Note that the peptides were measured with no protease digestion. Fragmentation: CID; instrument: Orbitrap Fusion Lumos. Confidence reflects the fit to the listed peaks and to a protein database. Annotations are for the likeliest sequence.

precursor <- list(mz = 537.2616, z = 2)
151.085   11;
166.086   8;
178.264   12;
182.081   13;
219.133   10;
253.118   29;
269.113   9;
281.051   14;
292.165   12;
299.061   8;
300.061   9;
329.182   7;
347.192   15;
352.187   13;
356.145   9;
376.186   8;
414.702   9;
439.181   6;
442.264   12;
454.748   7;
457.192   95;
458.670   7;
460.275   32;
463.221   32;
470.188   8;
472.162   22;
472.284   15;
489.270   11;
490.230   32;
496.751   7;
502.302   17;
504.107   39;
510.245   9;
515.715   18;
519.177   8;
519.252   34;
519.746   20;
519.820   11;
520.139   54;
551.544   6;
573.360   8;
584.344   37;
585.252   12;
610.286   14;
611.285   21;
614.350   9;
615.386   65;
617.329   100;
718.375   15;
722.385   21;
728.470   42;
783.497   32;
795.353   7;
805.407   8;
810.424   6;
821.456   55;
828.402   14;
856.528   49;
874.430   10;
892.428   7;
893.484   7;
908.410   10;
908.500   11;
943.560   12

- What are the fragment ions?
  182.081 [y1 +Y]; 269.113 [y2 +S]; 356.145 [y3 +S]; 457.192 [y4 +T]; 585.252 [y5 +Q]; 376.186 [b3 +LFD]; 489.270 [b4 +L]; 617.329 [b5 +Q]; 718.375 [b6 +T]; 805.407 [b7 +S]; 439.181 [y4-H2O]; 795.353 [y7-H2O]; 874.430 [b8-H2O]

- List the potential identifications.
  LFDLQTSSY (0.98)
Likely interfering peptide: KYPLLLQSI, 2+, precursor 537.83. Ions: 219.133 [y2]; 292.165 [b2]; 347.192 [y3]; 460.275 [y4]; 502.302 [b4]; 573.360 [y5]; 615.386 [b5]; 728.470 [b6]; 783.497 [y7]; 856.528 [b7]; 943.560 [b8]